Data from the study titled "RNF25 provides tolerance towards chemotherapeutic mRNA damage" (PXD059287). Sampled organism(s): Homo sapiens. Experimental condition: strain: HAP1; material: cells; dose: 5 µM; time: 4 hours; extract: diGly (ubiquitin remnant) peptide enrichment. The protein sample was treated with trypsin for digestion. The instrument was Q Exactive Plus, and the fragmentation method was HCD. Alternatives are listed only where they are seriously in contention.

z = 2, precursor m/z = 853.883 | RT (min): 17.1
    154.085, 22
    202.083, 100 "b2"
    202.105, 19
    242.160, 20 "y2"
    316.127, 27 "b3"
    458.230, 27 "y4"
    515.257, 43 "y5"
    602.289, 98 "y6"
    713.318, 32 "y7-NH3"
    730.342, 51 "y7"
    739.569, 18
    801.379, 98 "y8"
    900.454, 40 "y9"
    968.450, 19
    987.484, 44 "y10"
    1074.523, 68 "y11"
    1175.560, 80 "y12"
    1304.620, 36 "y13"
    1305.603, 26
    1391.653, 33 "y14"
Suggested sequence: SNNSETSSVAQSGSESK[Label:13C(6)15N(2)] (firm, 99%)
Modified residues: a heavy SILAC label on K17 | Chemical formula: C58[13C]6H107N19[15N]2O33 | Matched intensity: 89% | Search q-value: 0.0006 | Order not fixed by the main ion series: S1-N2, S14-E15, S16-K17